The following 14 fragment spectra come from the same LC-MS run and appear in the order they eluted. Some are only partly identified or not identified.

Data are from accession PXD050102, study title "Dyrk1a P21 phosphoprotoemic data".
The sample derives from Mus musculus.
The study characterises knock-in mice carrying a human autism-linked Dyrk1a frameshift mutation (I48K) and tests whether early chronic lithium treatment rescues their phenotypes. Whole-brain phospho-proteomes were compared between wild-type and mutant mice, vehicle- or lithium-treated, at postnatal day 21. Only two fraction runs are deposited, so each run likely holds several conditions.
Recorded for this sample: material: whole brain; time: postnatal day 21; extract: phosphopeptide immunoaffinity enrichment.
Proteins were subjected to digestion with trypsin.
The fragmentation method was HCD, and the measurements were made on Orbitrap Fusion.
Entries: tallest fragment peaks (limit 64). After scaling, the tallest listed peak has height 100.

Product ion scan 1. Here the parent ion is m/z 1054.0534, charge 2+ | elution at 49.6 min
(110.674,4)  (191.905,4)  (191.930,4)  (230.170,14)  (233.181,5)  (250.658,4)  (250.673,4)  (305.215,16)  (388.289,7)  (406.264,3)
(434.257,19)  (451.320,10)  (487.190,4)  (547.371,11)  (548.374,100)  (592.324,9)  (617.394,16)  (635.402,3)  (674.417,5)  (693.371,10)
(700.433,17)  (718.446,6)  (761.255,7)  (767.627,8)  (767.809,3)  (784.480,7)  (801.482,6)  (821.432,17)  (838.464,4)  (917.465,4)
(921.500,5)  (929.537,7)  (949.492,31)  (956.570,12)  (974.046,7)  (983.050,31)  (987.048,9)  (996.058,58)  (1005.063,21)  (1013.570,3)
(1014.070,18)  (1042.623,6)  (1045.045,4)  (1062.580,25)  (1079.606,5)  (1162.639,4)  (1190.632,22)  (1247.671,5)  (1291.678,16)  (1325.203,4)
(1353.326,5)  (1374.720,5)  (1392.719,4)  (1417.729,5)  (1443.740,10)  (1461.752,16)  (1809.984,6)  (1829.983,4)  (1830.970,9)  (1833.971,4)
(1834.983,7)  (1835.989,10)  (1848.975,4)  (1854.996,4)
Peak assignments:
451.320	y1 +K(+304.21)
548.374	y2 +P
917.465	y5 +TTS(+79.97)
434.257	b1 +(+304.21)-E
592.324	b3 +GT
693.371	b4 +T
821.432	b5 +Q
949.492	b6 +Q
1062.580	b7 +L
1190.632	b8 +Q
1291.678	b9 +T
1392.719	b10 +T
617.394	y3-H3PO4
718.446	y4-H3PO4
1374.720	b10-H2O
1461.752	b11-H3PO4
406.264	a1
921.500	a6
1162.639	a8
1005.063	p-H3PO4++
1045.045	p-H2O++
305.215	intact tag
Possible identities:
#1 (+304.21)-EGTTQQLQTTS(+79.97)PK(+304.21) - 0.95
Organism: Mus musculus

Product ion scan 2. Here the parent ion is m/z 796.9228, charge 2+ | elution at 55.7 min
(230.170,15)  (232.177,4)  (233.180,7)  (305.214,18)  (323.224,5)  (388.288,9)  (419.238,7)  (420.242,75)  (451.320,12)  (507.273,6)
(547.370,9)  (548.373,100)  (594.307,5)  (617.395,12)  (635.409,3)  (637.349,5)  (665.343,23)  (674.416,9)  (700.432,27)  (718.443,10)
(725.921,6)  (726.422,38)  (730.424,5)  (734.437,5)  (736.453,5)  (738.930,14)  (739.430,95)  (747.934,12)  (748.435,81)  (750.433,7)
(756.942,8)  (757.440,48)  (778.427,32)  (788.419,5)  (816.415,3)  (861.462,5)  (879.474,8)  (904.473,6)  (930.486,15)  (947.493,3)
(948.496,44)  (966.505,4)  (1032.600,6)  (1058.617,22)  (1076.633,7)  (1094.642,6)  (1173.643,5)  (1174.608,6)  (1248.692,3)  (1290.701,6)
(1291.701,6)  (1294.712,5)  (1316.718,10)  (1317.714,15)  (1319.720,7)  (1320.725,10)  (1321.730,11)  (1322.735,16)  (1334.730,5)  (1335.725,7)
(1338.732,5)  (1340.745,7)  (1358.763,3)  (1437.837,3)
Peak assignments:
451.320	y1 +K(+304.21)
548.373	y2 +P
816.415	y4 +TS(+79.97)
1174.608	y8
617.395	y3-H3PO4
718.443	y4-H3PO4
1076.633	y8-H3PO4
861.462	b6-NH3
747.934	p-H3PO4++
788.419	p-NH3++
305.214	intact tag
Possible identities:
#1 (+304.21)-NSSAITS(+79.97)PK(+304.21) - 0.45
#2 (+304.21)-NSS(+79.97)AITSPK(+304.21) - 0.20
#3 (+304.21)-NS(+79.97)SAITSPK(+304.21) - 0.15
#4 (+304.21)-NSSAIT(+79.97)SPK(+304.21) - 0.10
The fragments leave the site open.
Organism: Mus musculus

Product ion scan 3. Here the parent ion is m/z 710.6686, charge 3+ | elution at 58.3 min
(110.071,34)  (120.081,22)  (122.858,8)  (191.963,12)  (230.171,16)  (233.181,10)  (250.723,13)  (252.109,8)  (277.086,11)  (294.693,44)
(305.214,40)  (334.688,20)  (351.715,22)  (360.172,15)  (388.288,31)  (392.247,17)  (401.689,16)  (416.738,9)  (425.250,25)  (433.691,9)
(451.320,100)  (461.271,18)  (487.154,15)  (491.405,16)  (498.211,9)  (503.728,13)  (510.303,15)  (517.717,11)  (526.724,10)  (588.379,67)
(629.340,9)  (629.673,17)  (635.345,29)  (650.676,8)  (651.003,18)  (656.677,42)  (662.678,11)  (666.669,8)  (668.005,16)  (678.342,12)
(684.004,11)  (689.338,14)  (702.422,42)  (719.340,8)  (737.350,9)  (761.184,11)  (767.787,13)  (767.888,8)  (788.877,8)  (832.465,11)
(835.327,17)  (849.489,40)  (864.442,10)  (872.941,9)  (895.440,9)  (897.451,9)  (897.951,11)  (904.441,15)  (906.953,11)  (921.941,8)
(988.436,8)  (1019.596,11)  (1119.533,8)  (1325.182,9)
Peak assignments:
451.320	y1 +K(+304.21)
588.379	y2 +H
294.693	y2++
702.422	y3 +N
351.715	y3++
849.489	y4 +F
425.250	y4++
1019.596	y6 +GI
510.303	y6++
392.247	b1 +(+304.21)-S
835.327	b4 +S(+79.97)M(+15.99)E
832.465	y4-NH3
416.738	y4-NH3++
461.271	b2-H3PO4
737.350	b4-H3PO4
689.338	p-CH4SO+++
252.109	internal-NH
277.086	internal-M(+15.99)E
110.071	H immonium
120.081	F immonium
305.214	intact tag
Possible identities:
#1 (+304.21)-SS(+79.97)M(+15.99)EM(+15.99)EGIFNHK(+304.21) - 0.98
Organism: Mus musculus

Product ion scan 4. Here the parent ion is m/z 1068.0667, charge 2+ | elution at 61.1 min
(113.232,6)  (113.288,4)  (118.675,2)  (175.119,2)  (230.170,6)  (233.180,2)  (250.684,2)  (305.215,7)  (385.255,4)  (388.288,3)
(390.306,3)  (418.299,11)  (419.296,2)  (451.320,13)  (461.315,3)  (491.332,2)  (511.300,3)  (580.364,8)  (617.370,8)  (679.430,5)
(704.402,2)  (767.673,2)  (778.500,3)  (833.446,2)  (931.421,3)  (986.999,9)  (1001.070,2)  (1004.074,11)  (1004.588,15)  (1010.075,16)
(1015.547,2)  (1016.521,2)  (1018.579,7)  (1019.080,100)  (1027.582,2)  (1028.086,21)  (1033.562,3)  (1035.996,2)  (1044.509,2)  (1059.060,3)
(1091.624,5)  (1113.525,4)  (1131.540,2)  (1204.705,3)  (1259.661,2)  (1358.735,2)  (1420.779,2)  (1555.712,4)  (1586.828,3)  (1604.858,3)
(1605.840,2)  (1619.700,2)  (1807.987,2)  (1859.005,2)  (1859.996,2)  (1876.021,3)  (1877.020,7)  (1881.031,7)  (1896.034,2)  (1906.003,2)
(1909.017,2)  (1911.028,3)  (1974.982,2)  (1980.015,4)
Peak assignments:
451.320	y1 +K(+304.21)
580.364	y2 +E
679.430	y3 +V
778.500	y4 +V
1004.588	y6 +PE
1091.624	y7 +S
1204.705	y8 +L
1420.779	y10 +SE
461.315	b1 +(+304.21)-R
931.421	b5
1044.509	b6 +L
1131.540	b7 +S
617.370	b3-H3PO4
704.402	b4-H3PO4
833.446	b5-H3PO4
1033.562	b7-H3PO4
1113.525	b7-H2O
1259.661	b9-H3PO4
1358.735	b10-H3PO4
1586.828	b12-H3PO4
1019.080	p-H3PO4++
1059.060	p-H2O++
305.215	intact tag
Possible identities:
#1 (+304.21)-RSS(+79.97)SELSPEVVEK(+304.21) - 0.55
#2 (+304.21)-RS(+79.97)SSELSPEVVEK(+304.21) - 0.40
The fragments leave the site open.
Organism: Mus musculus

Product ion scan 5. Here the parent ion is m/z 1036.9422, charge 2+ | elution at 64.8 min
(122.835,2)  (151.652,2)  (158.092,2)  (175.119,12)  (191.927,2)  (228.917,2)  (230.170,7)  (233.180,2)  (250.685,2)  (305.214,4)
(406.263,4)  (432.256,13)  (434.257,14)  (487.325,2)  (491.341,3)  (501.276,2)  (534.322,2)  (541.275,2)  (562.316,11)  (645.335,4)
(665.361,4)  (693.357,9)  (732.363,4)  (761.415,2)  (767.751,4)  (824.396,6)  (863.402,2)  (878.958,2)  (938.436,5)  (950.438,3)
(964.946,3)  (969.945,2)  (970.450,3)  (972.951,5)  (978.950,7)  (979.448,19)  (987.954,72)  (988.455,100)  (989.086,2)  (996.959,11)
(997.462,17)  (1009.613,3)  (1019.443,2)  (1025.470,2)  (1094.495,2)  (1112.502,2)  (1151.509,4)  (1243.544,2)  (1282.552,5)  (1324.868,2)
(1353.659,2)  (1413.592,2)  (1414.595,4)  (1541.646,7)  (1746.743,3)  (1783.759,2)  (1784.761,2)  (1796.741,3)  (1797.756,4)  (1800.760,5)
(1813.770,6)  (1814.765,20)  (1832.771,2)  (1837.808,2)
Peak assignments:
175.119	y1 +R
432.256	y4 +GSL
434.257	b1 +(+304.21)-E
562.316	b2 +Q
693.357	b3 +M
824.396	b4 +M
938.436	b5 +N
1025.470	b6 +S
1112.502	b7 +S
1243.544	b8 +M
158.092	y1-NH3
501.276	y5-H3PO4
645.335	y7-H3PO4
732.363	y8-H3PO4
863.402	y9-H3PO4
950.438	y10-H3PO4
1151.509	y12-H3PO4
1282.552	y13-H3PO4
1413.592	y14-H3PO4
1541.646	y15-H3PO4
1094.495	b7-H2O
406.263	a1
534.322	a2
665.361	a3
987.954	p-H3PO4++
305.214	intact tag
988.455	p-H3PO4++ M+1
1414.595	y14-H3PO4 M+1
Possible identities:
#1 (+304.21)-EQMMNSSMSSGS(+79.97)GSLR - 0.85
#2 (+304.21)-EQMMNSSMSS(+79.97)GSGSLR - 0.10
The fragments leave the site open.
Organism: Mus musculus

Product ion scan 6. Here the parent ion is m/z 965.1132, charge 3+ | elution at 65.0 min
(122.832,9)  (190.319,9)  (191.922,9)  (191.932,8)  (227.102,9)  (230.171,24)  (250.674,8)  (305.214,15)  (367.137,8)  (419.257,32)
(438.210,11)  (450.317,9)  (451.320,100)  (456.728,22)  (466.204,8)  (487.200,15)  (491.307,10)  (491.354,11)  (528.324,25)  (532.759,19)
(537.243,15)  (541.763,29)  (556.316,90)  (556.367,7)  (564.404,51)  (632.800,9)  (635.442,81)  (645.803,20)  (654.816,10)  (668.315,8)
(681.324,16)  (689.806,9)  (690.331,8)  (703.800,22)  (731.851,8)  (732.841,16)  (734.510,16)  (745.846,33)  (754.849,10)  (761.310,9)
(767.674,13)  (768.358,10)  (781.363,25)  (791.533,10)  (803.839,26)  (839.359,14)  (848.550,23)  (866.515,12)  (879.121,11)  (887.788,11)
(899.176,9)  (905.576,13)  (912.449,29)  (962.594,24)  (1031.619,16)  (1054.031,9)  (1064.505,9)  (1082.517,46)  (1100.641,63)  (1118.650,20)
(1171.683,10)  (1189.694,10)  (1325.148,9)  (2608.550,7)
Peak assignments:
451.320	y1 +K(+304.21)
564.404	y2 +L
635.442	y3 +A
734.510	y4 +V
791.533	y5 +G
848.550	y6 +G
905.576	y7 +G
962.594	y8 +G
419.257	b1 +(+304.21)-N
556.316	b2 +H
912.449	b6
456.728	b6++
703.800	b10++
803.839	b12++ +AE
839.359	b13++ +A
1031.619	y9-H3PO4
1118.650	y10-H3PO4
1189.694	y11-H3PO4
1082.517	b8-H3PO4
541.763	b8-H3PO4++
654.816	b10-H3PO4++
690.331	b11-H3PO4++
754.849	b12-H3PO4++
528.324	a2
227.102	internal-PE
305.214	intact tag
Possible identities:
#1 (+304.21)-NHPGSDTS(+79.97)PEAEASS(+79.97)GGGGVALK(+304.21) - 0.80
#2 (+304.21)-NHPGSDT(+79.97)SPEAEASS(+79.97)GGGGVALK(+304.21) - 0.10
#3 (+304.21)-NHPGSDTS(+79.97)PEAEAS(+79.97)SGGGGVALK(+304.21) - 0.05
The fragments leave the site open.
Organism: Mus musculus

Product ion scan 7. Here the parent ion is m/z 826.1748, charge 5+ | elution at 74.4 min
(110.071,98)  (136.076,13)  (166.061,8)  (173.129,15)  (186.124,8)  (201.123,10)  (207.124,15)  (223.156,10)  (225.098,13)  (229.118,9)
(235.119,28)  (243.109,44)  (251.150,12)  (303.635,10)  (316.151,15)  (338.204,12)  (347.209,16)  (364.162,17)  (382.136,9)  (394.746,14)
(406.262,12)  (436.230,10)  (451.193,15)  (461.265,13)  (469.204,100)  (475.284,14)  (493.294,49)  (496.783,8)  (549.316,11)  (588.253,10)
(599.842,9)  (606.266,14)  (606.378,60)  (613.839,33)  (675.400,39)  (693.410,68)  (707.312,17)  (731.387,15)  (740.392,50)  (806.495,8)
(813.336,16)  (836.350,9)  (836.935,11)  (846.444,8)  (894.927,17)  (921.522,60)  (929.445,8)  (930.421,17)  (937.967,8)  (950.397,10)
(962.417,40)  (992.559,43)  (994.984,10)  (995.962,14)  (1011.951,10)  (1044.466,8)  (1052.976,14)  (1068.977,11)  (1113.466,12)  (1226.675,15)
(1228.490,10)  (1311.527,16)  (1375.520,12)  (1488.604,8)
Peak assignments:
243.109	y2 +HS
469.204	y4 +PE
606.266	y5 +H
303.635	y5++
707.312	y6 +T
836.350	y7 +E
950.397	y8 +N
1113.466	y9 +Y
1228.490	y10 +D
1375.520	y11 +M(+15.99)
1488.604	y12 +I
813.336	y13++ +H
962.417	y16++ +GQL
1011.951	y17++ +V
1068.977	y18++ +N
406.262	b1 +(+304.21)-T
493.294	b2 +S
606.378	b3 +L
693.410	b4 +S
806.495	b5 +L
921.522	b6 +D
992.559	b7 +A
1226.675	b9 +PH
613.839	b9++
894.927	b14++
995.962	b16++ +SD
1052.976	b17++ +N
225.098	y2-H2O
451.193	y4-H2O
588.253	y5-H2O
1311.527	y11-CH4SO
930.421	y16-CH4SO++
475.284	b2-H2O
675.400	b4-H2O
740.392	b12-H3PO4++
929.445	b15-H2O++
1044.466	b17-NH3++
173.129	internal-SL-CO
201.123	internal-SL
207.124	internal-PH-CO
223.156	internal-LH-CO
229.118	internal-LD
235.119	internal-PH
251.150	internal-LH
316.151	internal-SLD
364.162	internal-HPE
436.230	internal-GQLH
110.071	H immonium
136.076	Y immonium
Possible identities:
#1 (+304.21)-TSLSLDAPHPSS(+79.97)PNSDNVGQLHIM(+15.99)DYNETHPEHS - 0.75
#2 (+304.21)-TSLSLDAPHPS(+79.97)SPNSDNVGQLHIM(+15.99)DYNETHPEHS - 0.20
The fragments leave the site open.
Organism: Mus musculus

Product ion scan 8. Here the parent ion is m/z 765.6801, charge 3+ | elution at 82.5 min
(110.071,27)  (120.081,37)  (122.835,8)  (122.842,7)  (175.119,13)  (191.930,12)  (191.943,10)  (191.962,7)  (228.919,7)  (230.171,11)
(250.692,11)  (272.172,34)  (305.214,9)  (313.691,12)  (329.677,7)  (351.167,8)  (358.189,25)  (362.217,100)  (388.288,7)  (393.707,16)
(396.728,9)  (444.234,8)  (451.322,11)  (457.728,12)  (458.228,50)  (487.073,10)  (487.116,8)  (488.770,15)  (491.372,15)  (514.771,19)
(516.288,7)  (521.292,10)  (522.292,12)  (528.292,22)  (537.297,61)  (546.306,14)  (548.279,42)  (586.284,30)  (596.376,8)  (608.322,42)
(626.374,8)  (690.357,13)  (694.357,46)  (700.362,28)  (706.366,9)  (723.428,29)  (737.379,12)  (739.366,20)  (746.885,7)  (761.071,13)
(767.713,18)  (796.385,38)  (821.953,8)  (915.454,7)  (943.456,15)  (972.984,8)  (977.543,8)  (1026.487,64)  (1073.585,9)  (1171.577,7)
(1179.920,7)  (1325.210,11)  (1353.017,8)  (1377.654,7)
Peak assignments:
175.119	y1 +R
272.172	y2 +P
626.374	y5 +PTR
313.691	y5++
723.428	y6 +P
362.217	y6++
586.284	y10++
608.322	b3 +(+304.21)-STD
739.366	b4 +M
796.385	b5 +G
943.456	b6 +F
396.728	y7-H3PO4++
488.770	y9-H3PO4++
1073.585	y10-H3PO4
537.297	y10-H3PO4++
1026.487	b7-H3PO4
915.454	a6
120.081	F immonium
305.214	intact tag
Possible identities:
#1 (+304.21)-STDMGFT(+79.97)PPSS(+79.97)PPTRPR - 0.98
Organism: Mus musculus

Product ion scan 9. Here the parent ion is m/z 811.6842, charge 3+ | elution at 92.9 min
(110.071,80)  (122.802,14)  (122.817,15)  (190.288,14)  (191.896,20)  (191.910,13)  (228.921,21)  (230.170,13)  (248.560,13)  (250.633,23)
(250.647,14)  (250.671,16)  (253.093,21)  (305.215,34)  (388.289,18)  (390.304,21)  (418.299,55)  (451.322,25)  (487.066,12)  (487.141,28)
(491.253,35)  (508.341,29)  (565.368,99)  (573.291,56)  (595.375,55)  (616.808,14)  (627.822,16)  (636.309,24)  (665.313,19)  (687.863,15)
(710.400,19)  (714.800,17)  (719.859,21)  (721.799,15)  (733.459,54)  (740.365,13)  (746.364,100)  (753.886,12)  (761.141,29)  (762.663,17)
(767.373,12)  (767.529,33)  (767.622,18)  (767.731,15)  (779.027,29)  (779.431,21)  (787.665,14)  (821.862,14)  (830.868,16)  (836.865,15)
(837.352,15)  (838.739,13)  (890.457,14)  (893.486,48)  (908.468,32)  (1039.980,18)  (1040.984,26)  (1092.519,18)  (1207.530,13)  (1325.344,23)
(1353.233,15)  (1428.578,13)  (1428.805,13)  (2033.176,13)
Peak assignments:
451.322	y1 +K(+304.21)
508.341	y2 +G
595.375	y3 +S
710.400	y4 +D
418.299	b1 +(+304.21)-L
565.368	b2 +F
733.459	b4 +PA
893.486	b5 +C(+57.02)
573.291	b7++ +HD
779.431	y5-H3PO4
908.468	y6-H3PO4
721.799	y10-H3PO4++
665.313	b9-H3PO4++
390.304	a1
779.027	p-H3PO4+++
253.093	internal-HD
110.071	H immonium
305.215	intact tag
Possible identities:
#1 (+304.21)-LFPAC(+57.02)HDS(+79.97)DES(+79.97)DSGK(+304.21) - 0.99
Organism: Mus musculus

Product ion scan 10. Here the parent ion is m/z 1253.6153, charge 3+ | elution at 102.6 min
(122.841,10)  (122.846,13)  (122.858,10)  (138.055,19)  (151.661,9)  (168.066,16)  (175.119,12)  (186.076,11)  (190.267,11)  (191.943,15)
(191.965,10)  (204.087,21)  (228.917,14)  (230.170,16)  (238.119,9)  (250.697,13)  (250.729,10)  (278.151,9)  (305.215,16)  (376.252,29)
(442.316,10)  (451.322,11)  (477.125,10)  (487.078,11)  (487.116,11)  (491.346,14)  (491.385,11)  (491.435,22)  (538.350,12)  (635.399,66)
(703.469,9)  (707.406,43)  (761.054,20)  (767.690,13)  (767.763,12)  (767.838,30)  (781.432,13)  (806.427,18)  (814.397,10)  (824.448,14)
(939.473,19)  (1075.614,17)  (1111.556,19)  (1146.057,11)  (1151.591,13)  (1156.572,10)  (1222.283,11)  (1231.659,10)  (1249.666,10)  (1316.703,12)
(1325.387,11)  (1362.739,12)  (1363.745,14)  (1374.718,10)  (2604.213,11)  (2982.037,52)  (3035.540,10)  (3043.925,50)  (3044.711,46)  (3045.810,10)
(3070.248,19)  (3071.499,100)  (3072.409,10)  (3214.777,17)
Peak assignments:
451.322	y1 +K(+304.21)
538.350	y2 +S
824.448	y5 +GND
806.427	b5
1249.666	b10
1362.739	b11 +L
1231.659	b10-H2O
305.215	intact tag
1363.745	b11 M+1
Possible identities:
#1 (+304.21)-GSDELLSGSVLSS(+79.97)PNSNM(+15.99)SGMVVTANGNDSK(+304.21) - 0.30
#2 (+304.21)-GSDELLSGSVLSSPNSNM(+15.99)SGMVVT(+79.97)ANGNDSK(+304.21) - 0.10
#3 (+304.21)-GSDELLSGSVLSSPNSNM(+15.99)S(+79.97)GMVVTANGNDSK(+304.21) - 0.05
#4 (+304.21)-GSDELLSGSVLSSPNS(+79.97)NM(+15.99)SGMVVTANGNDSK(+304.21) - 0.05
The fragments leave the site open.

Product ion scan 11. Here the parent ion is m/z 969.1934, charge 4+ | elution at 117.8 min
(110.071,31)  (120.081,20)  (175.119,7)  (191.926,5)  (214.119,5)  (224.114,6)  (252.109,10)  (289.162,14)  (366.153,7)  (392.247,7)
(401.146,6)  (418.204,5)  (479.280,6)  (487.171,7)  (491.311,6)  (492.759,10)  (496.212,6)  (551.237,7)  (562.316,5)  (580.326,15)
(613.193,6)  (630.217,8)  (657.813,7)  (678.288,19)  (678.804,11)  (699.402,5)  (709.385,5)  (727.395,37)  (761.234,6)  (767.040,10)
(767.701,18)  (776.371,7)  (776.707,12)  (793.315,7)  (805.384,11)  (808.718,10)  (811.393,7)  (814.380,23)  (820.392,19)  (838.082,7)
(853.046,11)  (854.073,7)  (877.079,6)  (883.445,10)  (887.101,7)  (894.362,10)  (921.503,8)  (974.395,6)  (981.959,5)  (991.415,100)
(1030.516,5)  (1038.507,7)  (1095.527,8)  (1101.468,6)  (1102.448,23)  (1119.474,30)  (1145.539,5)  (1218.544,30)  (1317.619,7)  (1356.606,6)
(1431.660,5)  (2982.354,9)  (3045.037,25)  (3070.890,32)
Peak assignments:
175.119	y1 +R
289.162	y2 +N
418.204	y3 +E
678.288	y5 +ME
793.315	y6 +D
894.362	y7 +T
991.415	y8 +P
496.212	y8++
1119.474	y9 +Q
1218.544	y10 +V
1317.619	y11 +V
1431.660	y12 +N
392.247	b1 +(+304.21)-S
479.280	b2 +S
580.326	b3 +T
727.395	b4 +F
853.046	b20+++
974.395	y8-NH3
1101.468	y9-H2O
1102.448	y9-NH3
551.237	y9-H2O++
562.316	b3-H2O
709.385	b4-H2O
883.445	b6-H3PO4
1030.516	b7-H3PO4
1145.539	b8-H3PO4
699.402	a4
214.119	internal-NV
224.114	internal-NH-CO
252.109	internal-NH
366.153	internal-GGHN
110.071	H immonium
120.081	F immonium
Possible identities:
#1 (+304.21)-SSTFSS(+79.97)FDNDIENHLIGGHNVVQPTDMEENR - 0.70
#2 (+304.21)-SSTFS(+79.97)SFDNDIENHLIGGHNVVQPTDMEENR - 0.30
The fragments leave the site open.
Organism: Mus musculus

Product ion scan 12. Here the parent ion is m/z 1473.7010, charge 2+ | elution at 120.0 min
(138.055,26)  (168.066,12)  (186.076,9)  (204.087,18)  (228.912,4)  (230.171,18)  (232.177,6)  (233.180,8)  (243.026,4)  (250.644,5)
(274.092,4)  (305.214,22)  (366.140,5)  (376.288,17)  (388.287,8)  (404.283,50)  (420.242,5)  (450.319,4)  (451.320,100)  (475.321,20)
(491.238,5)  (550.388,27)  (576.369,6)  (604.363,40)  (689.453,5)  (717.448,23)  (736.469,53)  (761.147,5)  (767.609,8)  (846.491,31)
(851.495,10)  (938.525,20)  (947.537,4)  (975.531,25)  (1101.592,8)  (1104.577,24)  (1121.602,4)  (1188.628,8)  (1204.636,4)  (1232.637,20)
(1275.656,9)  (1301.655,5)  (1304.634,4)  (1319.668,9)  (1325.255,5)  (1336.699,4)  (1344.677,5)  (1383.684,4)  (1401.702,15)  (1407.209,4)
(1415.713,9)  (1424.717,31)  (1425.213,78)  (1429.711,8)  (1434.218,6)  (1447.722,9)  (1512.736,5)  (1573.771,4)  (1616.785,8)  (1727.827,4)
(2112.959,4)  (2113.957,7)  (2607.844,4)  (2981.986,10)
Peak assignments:
451.320	y1 +K(+304.21)
550.388	y2 +V
736.469	y3 +W
851.495	y4 +D
938.525	y5 +S
1101.592	y6 +Y
1188.628	y7 +S
1275.656	y8 +S
404.283	b1 +(+304.21)-V
475.321	b2 +A
604.363	b3 +E
717.448	b4 +L
846.491	b5 +E
975.531	b6 +E
1104.577	b7 +E
1232.637	b8 +Q
1319.668	b9 +S
1447.722	b10 +Q
1344.677	y9-H3PO4
1401.702	y10-H3PO4
1616.785	y12-H3PO4
1301.655	b9-H2O
1429.711	b10-H2O
1573.771	b12-H3PO4
2112.959	b17-H3PO4
376.288	a1
576.369	a3
689.453	a4
947.537	a6
1204.636	a8
1424.717	p-H3PO4++
305.214	intact tag
1425.213	p-H3PO4++ M+1
2113.957	b17-H3PO4 M+1
Possible identities:
#1 (+304.21)-VAELEEEQSQGS(+79.97)SSYSDWVK(+304.21) - 0.98
Organism: Mus musculus

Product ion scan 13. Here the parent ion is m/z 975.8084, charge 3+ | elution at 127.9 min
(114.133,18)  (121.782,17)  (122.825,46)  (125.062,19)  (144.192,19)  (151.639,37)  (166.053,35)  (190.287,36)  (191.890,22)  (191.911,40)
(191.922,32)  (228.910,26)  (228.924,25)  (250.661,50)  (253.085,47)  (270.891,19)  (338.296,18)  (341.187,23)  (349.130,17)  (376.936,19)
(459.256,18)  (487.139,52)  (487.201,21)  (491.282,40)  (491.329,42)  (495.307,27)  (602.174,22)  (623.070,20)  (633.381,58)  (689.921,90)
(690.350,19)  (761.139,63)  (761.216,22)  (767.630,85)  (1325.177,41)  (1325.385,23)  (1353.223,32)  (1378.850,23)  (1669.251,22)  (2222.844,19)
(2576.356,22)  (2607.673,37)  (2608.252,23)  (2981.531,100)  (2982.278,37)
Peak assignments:
166.053	y1 +M(+15.99)
253.085	y2 +S
495.307	b3++ +(+304.21)-HK(+304.21)D
633.381	b5++ +LY
1378.850	b6 +L
689.921	b6++
Possible identities:
#1 (+304.21)-HK(+304.21)DLYLPLSLDDSDS(+79.97)LGDSM(+15.99) - 0.40
#2 (+304.21)-HK(+304.21)DLYLPLSLDDS(+79.97)DSLGDSM(+15.99) - 0.25
#3 (+304.21)-HK(+304.21)DLYLPLS(+79.97)LDDSDSLGDSM(+15.99) - 0.20
The fragments leave the site open.
Organism: Mus musculus

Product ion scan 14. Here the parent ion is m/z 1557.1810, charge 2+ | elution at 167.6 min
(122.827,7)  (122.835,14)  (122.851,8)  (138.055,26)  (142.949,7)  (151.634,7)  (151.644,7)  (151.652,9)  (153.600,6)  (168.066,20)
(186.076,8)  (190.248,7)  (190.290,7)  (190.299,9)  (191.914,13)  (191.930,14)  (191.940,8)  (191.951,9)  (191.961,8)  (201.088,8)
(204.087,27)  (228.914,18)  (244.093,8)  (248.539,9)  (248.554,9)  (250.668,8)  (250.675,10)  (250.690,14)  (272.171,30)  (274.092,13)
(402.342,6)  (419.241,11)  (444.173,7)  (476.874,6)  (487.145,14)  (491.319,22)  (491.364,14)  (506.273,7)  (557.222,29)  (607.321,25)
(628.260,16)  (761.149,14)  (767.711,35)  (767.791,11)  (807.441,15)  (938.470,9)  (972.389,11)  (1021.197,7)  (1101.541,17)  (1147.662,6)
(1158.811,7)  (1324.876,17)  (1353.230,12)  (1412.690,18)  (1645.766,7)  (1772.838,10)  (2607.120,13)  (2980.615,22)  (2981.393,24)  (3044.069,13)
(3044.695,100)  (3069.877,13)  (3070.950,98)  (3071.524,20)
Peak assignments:
272.171	y2 +PR
419.241	y3 +F
506.273	y4 +S
607.321	y5 +T
807.441	y7 +SI
938.470	y8 +M
1101.541	y9 +Y
1412.690	y12 +PVD
557.222	b5
628.260	b6 +A
972.389	b9 +SQE
1772.838	y16-H3PO4
Possible identities:
#1 (+42.01)-AAENEASQESALGAYS(+79.97)PVDYMSITSFPR - 0.85
Organism: Mus musculus